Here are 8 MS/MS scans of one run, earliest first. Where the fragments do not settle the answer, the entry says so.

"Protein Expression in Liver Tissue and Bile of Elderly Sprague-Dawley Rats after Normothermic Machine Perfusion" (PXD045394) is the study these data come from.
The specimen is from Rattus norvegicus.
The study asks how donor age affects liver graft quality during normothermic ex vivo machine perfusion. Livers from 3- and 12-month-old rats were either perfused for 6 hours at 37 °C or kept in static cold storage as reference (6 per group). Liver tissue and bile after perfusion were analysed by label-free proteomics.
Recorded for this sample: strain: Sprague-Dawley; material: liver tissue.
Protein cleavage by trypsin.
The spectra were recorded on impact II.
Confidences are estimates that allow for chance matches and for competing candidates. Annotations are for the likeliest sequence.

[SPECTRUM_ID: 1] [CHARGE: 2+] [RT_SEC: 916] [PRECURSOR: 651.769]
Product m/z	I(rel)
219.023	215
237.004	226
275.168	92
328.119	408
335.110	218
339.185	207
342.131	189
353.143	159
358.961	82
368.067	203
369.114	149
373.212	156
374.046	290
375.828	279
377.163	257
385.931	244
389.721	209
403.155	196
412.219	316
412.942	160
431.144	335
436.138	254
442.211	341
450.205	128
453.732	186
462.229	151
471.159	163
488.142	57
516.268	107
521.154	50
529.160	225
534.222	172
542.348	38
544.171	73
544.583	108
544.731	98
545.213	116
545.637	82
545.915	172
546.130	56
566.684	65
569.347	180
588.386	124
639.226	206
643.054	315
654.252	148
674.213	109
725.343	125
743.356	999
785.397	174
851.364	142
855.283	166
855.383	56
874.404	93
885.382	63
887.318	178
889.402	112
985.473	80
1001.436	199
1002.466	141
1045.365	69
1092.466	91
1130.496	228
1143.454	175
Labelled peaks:
y3	373.212
y7	743.356
y9	1001.436
y10	1130.496
b4	431.144
y7-H2O	725.343
y8-NH3	855.383
b6-H2O	639.226
int(EPD)	342.131
Peptide: GDEEEPDSAPEK, 0.90
Molecular formula: C52H79N13O26 | Theoretical neutral mass: 1301.5259 Da | Order taken from the database: G1-D2, P6-A9, P10-K12

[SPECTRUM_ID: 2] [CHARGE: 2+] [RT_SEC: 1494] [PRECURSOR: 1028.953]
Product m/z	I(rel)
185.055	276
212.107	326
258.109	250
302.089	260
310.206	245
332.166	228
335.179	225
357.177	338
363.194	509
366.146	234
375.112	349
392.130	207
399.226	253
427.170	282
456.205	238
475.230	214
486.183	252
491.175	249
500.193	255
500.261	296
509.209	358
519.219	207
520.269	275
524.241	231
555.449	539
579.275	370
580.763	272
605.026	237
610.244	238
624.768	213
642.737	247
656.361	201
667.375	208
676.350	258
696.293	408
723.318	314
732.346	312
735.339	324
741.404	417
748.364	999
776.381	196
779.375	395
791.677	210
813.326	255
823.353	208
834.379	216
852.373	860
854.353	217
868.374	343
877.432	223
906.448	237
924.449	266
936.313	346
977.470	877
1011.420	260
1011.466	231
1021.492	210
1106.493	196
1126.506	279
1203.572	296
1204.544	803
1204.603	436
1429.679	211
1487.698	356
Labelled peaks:
y3	363.194
y5	579.275
y8	834.379
y11	1106.493
y12	1203.572
y14	1429.679
y16 2+	779.375
b5	500.193
b9	854.353
y15-NH3 2+	735.339
b7-H2O	610.244
Peptide: SPEEGAGPEPSGQSPATDSTR, 0.90
Molecular formula: C82H129N25O37 | Theoretical neutral mass: 2055.8981 Da | Order taken from the database: S1-G5, A6-G7, P8-E9, S11-Q13, S14-A16, T17-D18, S19-R21

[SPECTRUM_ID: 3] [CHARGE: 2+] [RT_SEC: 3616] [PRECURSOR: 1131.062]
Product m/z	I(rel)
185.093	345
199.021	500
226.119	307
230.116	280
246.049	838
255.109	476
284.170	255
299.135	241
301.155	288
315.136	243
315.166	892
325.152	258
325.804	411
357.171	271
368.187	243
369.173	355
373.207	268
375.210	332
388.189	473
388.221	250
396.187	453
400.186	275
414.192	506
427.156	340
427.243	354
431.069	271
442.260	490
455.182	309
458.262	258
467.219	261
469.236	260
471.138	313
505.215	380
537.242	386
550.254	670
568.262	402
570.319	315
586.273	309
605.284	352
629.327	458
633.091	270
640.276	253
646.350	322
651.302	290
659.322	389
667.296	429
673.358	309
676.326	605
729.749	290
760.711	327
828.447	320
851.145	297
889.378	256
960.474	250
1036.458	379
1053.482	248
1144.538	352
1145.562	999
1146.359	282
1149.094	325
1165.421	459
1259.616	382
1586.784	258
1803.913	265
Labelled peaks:
y7	605.284
y8	676.326
y11	960.474
y13	1144.538
y14 2+	629.327
y17	1586.784
b3-H2O	226.119
b5-H2O	414.192
b7-H2O	586.273
Peptide: SGVSTATAITDIPSGNLAGSGEAGK, 0.90
Molecular formula: C93H157N27O38 | Theoretical neutral mass: 2260.1183 Da | Order taken from the database: S1-A8, I9-D11, P13-S14, G15-L17, G19-K25

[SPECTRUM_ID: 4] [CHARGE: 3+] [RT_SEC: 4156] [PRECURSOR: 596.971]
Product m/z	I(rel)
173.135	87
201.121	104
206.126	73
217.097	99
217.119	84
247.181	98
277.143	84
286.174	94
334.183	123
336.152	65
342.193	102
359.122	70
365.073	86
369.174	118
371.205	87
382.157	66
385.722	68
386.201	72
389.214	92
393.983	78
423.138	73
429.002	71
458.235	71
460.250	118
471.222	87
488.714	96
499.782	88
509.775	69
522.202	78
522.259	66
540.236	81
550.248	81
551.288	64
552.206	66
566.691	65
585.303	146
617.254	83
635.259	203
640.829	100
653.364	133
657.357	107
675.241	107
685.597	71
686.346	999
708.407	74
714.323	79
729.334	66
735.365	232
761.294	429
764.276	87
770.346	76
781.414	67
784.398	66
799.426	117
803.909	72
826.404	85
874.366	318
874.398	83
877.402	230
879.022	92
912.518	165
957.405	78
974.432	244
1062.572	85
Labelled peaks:
y3	389.214
y4	460.250
y6	686.346
y7	799.426
y8	912.518
b3	334.183
b6	635.259
b8	877.402
y3-H2O	371.205
y7-H2O	781.414
b6-H2O	617.254
int(PEAQN)	540.236
Peptide: IYGADDIELLPEAQNK, 0.90
Molecular formula: C79H125N19O28 | Theoretical neutral mass: 1787.8941 Da | Order taken from the database: I1-G3, A4-D6, I7-E8, P11-E12, Q14-K16

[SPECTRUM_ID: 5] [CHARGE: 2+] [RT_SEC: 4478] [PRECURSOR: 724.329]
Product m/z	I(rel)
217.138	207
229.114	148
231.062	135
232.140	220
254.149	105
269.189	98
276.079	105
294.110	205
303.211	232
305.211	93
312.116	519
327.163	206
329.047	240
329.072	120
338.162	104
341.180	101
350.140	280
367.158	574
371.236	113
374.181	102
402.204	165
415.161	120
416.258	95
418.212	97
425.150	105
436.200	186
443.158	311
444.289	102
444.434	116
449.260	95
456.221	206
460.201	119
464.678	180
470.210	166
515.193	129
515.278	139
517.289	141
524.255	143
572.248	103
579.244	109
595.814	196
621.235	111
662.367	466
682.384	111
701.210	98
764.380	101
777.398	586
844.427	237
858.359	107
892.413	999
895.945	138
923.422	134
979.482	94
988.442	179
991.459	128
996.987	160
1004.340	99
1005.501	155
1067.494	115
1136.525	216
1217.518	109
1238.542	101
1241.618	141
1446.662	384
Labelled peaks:
y2	303.211
y5	662.367
y6	777.398
y7	892.413
y8	1005.501
y9	1136.525
b3	312.116
b4	443.158
b3-H2O	294.110
b4-H2O	425.150
a4	415.161
Peptide: [Gln->pyro-Glu]-QAEMLDDLMDKR, 0.99
Molecular formula: C59H98N16O22S2 | Theoretical neutral mass: 1446.6483 Da | Order taken from the database: Q1-E3, L8-D10, K11-R12

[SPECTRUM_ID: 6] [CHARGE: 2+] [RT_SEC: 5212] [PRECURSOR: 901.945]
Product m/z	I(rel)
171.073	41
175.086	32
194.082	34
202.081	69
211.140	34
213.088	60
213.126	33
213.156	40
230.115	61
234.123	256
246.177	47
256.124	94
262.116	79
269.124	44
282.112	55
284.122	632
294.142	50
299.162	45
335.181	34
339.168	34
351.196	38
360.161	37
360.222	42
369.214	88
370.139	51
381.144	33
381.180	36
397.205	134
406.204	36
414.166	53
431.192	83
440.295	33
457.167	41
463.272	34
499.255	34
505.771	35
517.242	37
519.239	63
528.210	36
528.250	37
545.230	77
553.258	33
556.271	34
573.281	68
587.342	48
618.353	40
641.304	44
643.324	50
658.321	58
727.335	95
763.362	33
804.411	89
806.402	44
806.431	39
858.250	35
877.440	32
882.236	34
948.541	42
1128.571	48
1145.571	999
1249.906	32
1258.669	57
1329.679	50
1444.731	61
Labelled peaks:
y7	804.411
y10	1145.571
y11	1258.669
y12	1329.679
y13	1444.731
b2	262.116
b5	545.230
b6	658.321
y10-NH3	1128.571
b4-NH3	457.167
b5-NH3	528.210
b6-NH3	641.304
a2	234.123
a5	517.242
int(PDA)	284.122
int(PDAI)	397.205
int(FPDA)	431.192
int(PLMGE)	528.250
Peptide: NFPDAIPLMGEQALMR, 0.90
Molecular formula: C79H127N21O23S2 | Theoretical neutral mass: 1801.8855 Da | Order taken from the database: N1-F2, P7-M9, G10-R16

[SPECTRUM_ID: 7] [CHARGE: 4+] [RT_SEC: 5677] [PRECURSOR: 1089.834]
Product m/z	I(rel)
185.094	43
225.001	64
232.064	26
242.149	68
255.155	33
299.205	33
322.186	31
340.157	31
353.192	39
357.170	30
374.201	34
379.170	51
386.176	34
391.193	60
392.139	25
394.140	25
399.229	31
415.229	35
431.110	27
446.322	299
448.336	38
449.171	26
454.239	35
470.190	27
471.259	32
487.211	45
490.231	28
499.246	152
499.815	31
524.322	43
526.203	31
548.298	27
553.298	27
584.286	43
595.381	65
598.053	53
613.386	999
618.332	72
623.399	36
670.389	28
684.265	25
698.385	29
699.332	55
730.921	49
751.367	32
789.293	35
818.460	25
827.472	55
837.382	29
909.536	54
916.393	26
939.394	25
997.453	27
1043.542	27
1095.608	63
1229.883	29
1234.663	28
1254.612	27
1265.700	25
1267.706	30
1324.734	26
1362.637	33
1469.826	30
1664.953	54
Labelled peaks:
y4	524.322
y5	623.399
y8	909.536
y9	1095.608
y9 2+	548.298
y11	1265.700
b3	242.149
b5	499.246
Peptide: AAVEQVPVEPYKIPLSQAEVIQEGSDVTLVAWGTQVHVIR, 0.60; something else, 0.40

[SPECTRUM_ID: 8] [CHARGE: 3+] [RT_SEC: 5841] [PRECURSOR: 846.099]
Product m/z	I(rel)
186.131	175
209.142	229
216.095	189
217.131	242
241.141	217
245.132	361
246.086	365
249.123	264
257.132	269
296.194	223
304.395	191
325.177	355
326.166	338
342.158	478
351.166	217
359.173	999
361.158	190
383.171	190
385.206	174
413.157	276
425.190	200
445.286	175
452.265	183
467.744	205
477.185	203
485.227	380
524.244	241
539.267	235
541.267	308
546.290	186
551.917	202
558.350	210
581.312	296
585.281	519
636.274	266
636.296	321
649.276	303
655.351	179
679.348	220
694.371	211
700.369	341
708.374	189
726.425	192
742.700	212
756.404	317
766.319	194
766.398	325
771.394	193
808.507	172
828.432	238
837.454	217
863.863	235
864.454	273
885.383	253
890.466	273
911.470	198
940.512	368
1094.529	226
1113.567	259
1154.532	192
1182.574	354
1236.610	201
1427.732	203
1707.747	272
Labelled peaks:
y4	485.227
y8	940.512
b2	245.132
b3	359.173
b8	911.470
y10-H2O	1094.529
b11-H2O	1236.610
Peptide: LMNLPDINTLEVAGDIQLTHVET, 0.60; something else, 0.40